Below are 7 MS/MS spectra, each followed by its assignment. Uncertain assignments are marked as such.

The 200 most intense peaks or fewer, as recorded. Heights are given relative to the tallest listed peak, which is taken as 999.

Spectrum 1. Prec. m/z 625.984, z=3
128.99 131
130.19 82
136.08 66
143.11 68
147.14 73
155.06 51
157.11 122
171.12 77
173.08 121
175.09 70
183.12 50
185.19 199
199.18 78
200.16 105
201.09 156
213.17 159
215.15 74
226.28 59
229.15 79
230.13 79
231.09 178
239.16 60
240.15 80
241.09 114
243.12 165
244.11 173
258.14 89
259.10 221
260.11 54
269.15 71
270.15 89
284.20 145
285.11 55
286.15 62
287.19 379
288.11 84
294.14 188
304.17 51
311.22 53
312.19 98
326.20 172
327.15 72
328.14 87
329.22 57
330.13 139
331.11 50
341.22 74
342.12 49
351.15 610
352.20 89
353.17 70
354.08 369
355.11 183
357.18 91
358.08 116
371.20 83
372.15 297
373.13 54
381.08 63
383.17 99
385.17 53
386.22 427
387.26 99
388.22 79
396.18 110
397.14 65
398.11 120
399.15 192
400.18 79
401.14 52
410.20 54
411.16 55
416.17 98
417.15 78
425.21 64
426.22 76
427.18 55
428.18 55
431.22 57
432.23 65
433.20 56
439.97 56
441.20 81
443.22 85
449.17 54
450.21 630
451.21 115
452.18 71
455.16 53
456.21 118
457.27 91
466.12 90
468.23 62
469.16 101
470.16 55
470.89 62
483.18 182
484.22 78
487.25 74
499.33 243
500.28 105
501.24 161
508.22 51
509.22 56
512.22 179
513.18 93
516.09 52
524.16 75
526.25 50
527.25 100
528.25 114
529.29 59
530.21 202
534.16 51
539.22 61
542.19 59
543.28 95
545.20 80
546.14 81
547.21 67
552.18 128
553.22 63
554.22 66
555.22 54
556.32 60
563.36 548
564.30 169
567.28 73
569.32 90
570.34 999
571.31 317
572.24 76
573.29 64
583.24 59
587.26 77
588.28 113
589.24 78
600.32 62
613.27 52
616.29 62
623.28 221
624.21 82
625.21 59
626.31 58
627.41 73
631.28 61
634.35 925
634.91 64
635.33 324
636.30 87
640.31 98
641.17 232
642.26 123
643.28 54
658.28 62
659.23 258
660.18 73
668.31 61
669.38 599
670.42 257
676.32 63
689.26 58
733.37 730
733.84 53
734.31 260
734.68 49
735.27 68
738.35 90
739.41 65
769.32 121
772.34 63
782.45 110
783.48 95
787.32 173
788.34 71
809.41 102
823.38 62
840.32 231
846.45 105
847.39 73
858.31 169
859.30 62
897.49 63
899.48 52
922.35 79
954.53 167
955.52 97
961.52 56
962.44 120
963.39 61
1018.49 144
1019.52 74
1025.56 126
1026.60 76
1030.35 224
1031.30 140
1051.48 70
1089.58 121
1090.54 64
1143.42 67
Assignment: EEIESAQAGDIVAIVGM[Oxidation]K
Est. probability: 99%
Matched intensity: 33% | Species: Trichodesmium erythraeum | Observed mass: 1874.930 Da
Assigned peaks:
| m/z | ion |
|---|---|
| 147.14 | y1 |
| 294.14 | y2 |
| 351.15 | y3 |
| 450.21 | y4 |
| 563.36 | y5 |
| 634.35 | y6 |
| 733.37 | y7 |
| 846.45 | y8 |
| 961.52 | y9 |
| 1018.49 | y10 |
| 1089.58 | y11 |
| 809.41 | y16++ |
| 259.10 | b2 |
| 372.15 | b3 |
| 501.24 | b4 |
| 588.28 | b5 |
| 659.23 | b6 |
| 787.32 | b7 |
| 858.31 | b8 |
| 1030.35 | b10 |
| 1143.42 | b11 |
| 241.09 | b2-H2O |
| 354.08 | b3-H2O |
| 483.18 | b4-H2O |
| 769.32 | b7-H2O |
| 840.32 | b8-H2O |
| 231.09 | a2 |
| 545.20 | y11++ or y5-H2O |
| 352.20 | y3 isotope |
| 373.13 | b3 isotope |
| 451.21 | y4 isotope |
| 484.22 | b4-H2O isotope |
| 564.30 | y5 isotope |
| 660.18 | b6 isotope |
| 788.34 | b7 isotope |
| 847.39 | y8 isotope |
| 859.30 | b8 isotope |
| 1019.52 | y10 isotope |
| 1031.30 | b10 isotope |
| 1090.54 | y11 isotope |

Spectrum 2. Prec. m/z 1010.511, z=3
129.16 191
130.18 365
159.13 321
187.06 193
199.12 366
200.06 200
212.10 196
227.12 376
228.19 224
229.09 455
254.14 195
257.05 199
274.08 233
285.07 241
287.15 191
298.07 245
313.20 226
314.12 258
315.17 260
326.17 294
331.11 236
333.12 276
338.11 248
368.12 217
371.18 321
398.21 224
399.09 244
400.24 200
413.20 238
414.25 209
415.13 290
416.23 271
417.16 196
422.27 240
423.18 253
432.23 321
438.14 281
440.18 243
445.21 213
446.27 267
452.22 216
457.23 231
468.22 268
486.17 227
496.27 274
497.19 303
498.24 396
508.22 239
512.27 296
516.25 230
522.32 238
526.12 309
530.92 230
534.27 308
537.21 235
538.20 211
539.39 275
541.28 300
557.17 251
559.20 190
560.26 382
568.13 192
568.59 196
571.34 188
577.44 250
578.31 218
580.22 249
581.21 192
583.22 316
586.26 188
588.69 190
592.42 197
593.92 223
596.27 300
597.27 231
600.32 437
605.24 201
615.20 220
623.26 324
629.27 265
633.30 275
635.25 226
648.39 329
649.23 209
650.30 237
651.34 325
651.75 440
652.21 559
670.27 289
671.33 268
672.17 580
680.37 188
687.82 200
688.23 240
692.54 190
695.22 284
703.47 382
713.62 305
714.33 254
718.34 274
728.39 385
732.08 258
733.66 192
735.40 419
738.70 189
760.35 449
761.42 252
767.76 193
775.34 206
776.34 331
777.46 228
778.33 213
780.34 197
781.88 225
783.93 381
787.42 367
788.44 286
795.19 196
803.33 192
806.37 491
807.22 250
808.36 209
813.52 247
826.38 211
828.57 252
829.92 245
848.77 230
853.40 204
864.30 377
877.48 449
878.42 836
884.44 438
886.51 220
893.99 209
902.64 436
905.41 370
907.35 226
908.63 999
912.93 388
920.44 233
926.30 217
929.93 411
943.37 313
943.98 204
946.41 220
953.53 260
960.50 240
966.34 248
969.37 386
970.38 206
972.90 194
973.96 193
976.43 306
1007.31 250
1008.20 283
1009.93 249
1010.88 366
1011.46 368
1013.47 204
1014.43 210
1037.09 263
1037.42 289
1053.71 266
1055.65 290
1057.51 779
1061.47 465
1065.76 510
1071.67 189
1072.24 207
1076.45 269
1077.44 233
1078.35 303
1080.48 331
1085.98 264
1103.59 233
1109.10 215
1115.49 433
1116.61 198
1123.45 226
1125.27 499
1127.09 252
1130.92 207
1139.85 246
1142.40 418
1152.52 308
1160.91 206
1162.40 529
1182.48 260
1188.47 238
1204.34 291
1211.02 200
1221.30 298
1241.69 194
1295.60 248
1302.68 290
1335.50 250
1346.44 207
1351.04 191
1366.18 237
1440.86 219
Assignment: KGIVVVNSPEGNTIAAAEHALAM[Oxidation]MLSM[Oxidation]SR
Est. probability: 20%
Competing matches: KGIVVVNSPEGNTIAAAEHALAMM[Oxidation]LSM[Oxidation]SR [15%]; KGIVVVNSPEGNTIAAAEHALAM[Oxidation]M[Oxidation]LSMSR [5%]
The fragments leave the site open.
Observed mass: 3028.511 Da
Assigned peaks under the best match:
| m/z | ion |
|---|---|
| 496.27 | y4 |
| 1142.40 | y10 |
| 878.42 | y25+++ |
| 1366.18 | y26++ |
| 398.21 | b4 |
| 497.19 | b5 |
| 596.27 | b6 |
| 1080.48 | b11 |
| 1295.60 | b13 |
| 648.39 | b13++ |
| 1072.24 | b22++ |
| 776.34 | y14++ or b16++ |

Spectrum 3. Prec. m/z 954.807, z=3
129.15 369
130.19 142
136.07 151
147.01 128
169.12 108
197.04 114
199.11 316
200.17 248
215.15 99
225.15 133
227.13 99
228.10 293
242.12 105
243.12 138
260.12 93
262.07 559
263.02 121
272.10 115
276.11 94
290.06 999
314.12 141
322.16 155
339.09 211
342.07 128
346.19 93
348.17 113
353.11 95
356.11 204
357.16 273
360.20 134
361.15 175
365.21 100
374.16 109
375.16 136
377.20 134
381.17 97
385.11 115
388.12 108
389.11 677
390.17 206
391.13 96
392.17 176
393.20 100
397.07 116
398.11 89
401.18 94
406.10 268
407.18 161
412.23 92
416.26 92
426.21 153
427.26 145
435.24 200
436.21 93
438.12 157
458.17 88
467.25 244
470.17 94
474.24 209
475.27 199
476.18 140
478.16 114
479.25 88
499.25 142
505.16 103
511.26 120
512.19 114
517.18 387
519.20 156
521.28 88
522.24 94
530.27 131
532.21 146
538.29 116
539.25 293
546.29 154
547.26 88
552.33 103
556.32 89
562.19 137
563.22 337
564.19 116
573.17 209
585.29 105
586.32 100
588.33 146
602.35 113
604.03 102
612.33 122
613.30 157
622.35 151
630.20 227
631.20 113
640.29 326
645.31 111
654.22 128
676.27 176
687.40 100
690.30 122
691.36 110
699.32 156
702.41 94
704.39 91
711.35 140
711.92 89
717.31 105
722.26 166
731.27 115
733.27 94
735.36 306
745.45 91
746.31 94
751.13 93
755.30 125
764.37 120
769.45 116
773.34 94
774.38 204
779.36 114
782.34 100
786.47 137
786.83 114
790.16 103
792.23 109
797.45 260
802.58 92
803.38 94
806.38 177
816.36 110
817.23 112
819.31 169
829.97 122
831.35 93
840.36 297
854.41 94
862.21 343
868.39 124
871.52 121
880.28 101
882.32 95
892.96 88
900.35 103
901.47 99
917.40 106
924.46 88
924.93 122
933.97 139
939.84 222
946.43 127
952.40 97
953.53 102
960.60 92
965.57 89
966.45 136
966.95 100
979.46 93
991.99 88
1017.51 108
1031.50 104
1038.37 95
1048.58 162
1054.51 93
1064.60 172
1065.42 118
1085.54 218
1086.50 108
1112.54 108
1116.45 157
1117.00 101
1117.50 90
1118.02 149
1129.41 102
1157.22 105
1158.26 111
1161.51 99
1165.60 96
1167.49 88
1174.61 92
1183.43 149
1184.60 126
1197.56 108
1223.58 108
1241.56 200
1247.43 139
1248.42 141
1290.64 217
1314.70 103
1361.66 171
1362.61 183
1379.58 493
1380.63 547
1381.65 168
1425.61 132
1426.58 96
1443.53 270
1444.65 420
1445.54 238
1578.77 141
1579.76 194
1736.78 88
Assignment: C[Carbamidomethyl]EVQISYAIGVAKPVSMM[Oxidation]IETFGTSK
Est. probability: 65%
Competing matches: C[Carbamidomethyl]EVQISYAIGVAKPVSM[Oxidation]MIETFGTSK [30%]
The fragments leave the site open.
Species: Trichodesmium erythraeum | Observed mass: 2861.399 Da
Assigned peaks under the best match:
| m/z | ion |
|---|---|
| 147.01 | y1 |
| 392.17 | y4 |
| 539.25 | y5 |
| 640.29 | y6 |
| 786.47 | y14++ |
| 871.52 | y16++ |
| 991.99 | y19++ |
| 1117.00 | y21++ |
| 290.06 | b2 |
| 389.11 | b3 |
| 517.18 | b4 |
| 630.20 | b5 |
| 717.31 | b6 |
| 880.28 | b7 |
| 917.40 | b17++ |
| 129.15 | y1-H2O |
| 374.16 | y4-H2O |
| 375.16 | y4-NH3 |
| 521.28 | y5-H2O |
| 522.24 | y5-NH3 |
| 699.32 | b6-H2O |
| 262.07 | a2 |
| 361.15 | a3 |
| 136.07 | Imm-Y |
| 390.17 | b3 isotope |
| 631.20 | b5 isotope |

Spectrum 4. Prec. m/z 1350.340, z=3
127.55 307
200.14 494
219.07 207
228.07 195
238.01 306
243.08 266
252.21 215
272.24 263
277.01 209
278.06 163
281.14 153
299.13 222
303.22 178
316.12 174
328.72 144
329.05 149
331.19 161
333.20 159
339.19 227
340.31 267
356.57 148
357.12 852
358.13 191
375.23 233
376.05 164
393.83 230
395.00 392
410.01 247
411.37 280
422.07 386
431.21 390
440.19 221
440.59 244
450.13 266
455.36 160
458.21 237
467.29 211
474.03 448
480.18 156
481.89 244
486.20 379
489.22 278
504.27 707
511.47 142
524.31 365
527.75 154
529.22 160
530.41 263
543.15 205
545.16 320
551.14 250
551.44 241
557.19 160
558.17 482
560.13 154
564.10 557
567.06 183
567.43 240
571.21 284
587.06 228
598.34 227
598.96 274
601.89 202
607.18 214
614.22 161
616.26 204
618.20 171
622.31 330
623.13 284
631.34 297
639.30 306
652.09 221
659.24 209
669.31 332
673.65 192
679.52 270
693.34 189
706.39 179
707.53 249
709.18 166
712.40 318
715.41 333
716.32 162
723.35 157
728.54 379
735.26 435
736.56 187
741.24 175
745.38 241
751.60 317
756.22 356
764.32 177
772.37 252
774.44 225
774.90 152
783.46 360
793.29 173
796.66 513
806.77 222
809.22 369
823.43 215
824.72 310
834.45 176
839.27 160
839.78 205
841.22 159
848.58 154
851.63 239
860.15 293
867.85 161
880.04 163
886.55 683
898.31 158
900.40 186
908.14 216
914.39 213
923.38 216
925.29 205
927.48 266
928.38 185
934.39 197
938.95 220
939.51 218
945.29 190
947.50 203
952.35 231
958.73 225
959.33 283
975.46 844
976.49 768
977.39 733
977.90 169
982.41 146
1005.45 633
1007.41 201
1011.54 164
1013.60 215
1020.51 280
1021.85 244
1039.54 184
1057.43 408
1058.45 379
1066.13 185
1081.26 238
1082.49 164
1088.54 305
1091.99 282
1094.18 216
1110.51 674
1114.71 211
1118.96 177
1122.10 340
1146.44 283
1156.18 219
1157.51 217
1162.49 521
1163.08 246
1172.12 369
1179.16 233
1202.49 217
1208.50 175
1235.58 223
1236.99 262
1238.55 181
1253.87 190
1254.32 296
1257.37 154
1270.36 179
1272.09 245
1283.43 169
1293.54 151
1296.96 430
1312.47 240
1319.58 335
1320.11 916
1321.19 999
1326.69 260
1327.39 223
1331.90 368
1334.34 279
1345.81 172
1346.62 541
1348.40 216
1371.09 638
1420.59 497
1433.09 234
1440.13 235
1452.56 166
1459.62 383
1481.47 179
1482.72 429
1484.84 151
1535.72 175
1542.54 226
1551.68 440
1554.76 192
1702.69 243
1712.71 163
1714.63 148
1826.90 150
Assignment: QVEFYNPAFDVTPAELITGIMTEHGTVLPGELEQFR
Est. probability: 90%
Matched intensity: 13% | Species: Trichodesmium erythraeum | Observed mass: 4047.998 Da
Assigned peaks:
| m/z | ion |
|---|---|
| 450.13 | y3 |
| 975.46 | y8 |
| 1088.54 | y9 |
| 1345.81 | y12 |
| 1482.72 | y13 |
| 1712.71 | y15 |
| 1007.41 | y18++ |
| 1114.71 | y20++ |
| 1235.58 | y22++ |
| 1320.11 | y24++ |
| 228.07 | b2 |
| 357.12 | b3 |
| 504.27 | b4 |
| 1481.47 | b27++ |
| 486.20 | b4-H2O |
| 764.32 | b6-NH3 |
| 200.14 | a2 |
| 358.13 | b3 isotope |

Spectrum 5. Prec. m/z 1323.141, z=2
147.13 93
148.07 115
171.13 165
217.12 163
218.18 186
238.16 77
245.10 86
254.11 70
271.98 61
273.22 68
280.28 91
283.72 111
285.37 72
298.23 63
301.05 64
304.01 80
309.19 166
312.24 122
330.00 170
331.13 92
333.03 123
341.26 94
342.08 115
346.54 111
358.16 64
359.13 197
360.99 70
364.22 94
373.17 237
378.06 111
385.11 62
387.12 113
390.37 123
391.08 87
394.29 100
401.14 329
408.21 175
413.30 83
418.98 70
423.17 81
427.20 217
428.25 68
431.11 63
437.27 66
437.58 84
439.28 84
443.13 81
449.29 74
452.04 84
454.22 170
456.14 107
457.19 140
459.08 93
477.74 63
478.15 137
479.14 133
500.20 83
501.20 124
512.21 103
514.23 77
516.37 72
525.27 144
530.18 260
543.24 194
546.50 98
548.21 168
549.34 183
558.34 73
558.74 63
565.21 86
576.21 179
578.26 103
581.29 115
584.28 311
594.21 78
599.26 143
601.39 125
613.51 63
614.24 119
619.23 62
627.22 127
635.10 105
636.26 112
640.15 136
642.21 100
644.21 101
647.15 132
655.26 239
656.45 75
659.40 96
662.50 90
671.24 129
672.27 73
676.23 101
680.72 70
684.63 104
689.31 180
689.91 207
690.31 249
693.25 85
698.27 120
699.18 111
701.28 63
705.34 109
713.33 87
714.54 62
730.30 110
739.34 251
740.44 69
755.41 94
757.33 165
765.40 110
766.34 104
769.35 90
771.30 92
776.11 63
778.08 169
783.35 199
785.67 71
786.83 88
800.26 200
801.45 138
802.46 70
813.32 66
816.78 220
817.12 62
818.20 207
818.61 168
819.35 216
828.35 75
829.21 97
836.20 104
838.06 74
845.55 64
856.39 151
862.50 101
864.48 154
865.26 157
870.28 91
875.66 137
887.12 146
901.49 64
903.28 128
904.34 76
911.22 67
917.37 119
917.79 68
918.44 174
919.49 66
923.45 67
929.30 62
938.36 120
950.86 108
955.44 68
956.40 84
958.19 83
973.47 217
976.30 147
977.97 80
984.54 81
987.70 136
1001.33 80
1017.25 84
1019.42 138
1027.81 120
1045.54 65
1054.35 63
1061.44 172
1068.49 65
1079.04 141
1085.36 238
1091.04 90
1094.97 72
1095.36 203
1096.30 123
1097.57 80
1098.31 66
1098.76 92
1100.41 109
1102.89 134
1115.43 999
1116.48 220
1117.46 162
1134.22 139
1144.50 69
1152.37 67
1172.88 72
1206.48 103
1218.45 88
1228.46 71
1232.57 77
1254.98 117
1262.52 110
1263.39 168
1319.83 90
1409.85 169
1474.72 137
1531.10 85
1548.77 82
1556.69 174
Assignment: LTDAVEMSELFFFPTVELNEDAK
Est. probability: 98%
Matched intensity: 16% | Species: Trichodesmium erythraeum | Observed mass: 2644.267 Da
Assigned peaks:
| m/z | ion |
|---|---|
| 147.13 | y1 |
| 218.18 | y2 |
| 333.03 | y3 |
| 576.21 | y5 |
| 689.31 | y6 |
| 917.37 | y8 |
| 1115.43 | y10 |
| 1262.52 | y11 |
| 1556.69 | y13 |
| 401.14 | b4 |
| 500.20 | b5 |
| 976.30 | b9 |
| 1001.33 | y9-NH3 |
| 1097.57 | y10-H2O |
| 373.17 | a4 |
| 819.35 | a8 |
| 1061.44 | a10 |
| 1116.48 | y10 isotope |

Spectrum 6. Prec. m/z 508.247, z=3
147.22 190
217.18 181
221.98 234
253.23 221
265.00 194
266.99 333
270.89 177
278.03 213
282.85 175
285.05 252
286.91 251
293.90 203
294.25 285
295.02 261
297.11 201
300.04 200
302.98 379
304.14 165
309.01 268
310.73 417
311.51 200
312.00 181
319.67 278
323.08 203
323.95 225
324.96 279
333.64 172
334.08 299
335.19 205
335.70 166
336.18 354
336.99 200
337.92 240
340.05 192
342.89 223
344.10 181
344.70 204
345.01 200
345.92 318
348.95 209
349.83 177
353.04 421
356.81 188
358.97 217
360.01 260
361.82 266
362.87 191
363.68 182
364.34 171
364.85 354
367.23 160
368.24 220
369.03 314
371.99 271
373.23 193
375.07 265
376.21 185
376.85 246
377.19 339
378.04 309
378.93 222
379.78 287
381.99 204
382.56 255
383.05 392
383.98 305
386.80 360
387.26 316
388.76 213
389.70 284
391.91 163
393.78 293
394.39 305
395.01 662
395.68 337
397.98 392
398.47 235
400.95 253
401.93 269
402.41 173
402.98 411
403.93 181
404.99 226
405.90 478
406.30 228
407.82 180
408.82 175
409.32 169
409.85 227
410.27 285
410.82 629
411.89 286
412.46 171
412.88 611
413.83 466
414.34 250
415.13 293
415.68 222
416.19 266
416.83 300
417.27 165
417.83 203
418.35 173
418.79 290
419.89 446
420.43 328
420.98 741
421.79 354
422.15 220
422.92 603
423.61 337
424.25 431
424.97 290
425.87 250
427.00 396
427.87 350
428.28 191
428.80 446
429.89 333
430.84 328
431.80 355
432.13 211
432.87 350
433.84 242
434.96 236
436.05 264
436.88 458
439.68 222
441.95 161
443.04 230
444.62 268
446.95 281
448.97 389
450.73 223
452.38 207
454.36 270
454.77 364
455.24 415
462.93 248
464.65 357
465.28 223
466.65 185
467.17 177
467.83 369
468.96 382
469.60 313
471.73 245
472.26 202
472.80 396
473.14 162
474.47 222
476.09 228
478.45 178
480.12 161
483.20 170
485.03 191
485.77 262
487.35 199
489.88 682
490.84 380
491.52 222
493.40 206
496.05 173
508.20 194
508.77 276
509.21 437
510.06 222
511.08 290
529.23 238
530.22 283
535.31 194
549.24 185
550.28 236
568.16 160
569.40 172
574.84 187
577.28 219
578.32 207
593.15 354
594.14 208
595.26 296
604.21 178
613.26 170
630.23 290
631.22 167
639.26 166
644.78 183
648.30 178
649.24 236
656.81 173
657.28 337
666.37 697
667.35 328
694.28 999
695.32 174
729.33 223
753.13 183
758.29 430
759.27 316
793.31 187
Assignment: GVHTSIAVTDM[Oxidation]TM[Oxidation]K
Est. probability: 98%
Matched intensity: 6% | Species: Trichodesmium erythraeum | Observed mass: 1521.719 Da
Assigned peaks:
| m/z | ion |
|---|---|
| 657.28 | y5 |
| 758.29 | y6 |
| 464.65 | y8++ |
| 595.26 | b6 |
| 666.37 | b7 |
| 383.05 | b8++ |
| 395.01 | y3 or b4 |
| 667.35 | b7 isotope |

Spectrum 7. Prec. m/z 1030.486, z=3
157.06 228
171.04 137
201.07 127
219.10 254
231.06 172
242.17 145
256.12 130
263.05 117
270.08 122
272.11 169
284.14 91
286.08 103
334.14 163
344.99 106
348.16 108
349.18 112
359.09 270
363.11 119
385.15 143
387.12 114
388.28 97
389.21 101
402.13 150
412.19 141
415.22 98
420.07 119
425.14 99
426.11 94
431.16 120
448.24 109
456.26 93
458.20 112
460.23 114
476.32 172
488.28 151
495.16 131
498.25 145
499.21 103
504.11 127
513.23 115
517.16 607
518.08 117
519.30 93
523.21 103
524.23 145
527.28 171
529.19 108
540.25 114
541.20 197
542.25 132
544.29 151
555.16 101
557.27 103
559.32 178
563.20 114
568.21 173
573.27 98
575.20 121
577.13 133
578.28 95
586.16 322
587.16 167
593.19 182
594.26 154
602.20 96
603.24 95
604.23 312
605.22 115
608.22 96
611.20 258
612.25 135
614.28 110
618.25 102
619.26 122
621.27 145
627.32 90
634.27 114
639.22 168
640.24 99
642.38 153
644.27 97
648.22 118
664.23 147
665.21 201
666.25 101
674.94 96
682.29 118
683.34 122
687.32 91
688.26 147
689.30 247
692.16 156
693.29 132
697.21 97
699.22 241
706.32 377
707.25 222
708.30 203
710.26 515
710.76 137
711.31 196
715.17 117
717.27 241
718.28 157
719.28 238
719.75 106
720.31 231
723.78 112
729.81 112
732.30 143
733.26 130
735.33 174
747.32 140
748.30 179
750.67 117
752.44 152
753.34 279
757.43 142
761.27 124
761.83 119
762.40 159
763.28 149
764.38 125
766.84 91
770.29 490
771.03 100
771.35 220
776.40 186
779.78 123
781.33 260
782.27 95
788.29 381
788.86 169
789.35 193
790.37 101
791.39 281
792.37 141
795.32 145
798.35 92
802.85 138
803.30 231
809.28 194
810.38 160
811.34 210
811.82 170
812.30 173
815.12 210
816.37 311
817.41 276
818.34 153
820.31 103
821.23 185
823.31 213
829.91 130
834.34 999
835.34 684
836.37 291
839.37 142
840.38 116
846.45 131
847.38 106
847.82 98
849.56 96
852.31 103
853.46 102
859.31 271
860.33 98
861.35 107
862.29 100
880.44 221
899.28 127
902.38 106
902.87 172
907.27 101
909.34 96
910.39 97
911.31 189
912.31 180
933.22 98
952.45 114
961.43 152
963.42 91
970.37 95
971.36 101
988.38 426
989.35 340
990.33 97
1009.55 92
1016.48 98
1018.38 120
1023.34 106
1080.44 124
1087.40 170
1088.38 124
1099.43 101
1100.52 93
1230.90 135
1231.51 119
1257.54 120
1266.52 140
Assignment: KM[Oxidation]TVTEQPGSC[Carbamidomethyl]DSLAAEVGGYFDAVVAAIS
Est. probability: 90%
Matched intensity: 12% | Species: Trichodesmium erythraeum | Observed mass: 3088.436 Da
Assigned peaks:
| m/z | ion |
|---|---|
| 219.10 | y2 |
| 460.23 | y5 |
| 559.32 | y6 |
| 706.32 | b6 |
| 834.34 | b7 |
| 988.38 | b9 |
| 816.37 | b7-H2O |
| 707.25 | b6 isotope |
| 835.34 | b7 isotope |
| 989.35 | b9 isotope |

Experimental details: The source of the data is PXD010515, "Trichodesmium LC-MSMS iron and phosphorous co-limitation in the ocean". The sample was sourced from Trichodesmium erythraeum IMS101. Recorded for this sample: strain: IMS101. Digestion protease: trypsin. The peptides were measured on Orbitrap Fusion. MS2 resolution: low (0.5 m/z tolerance).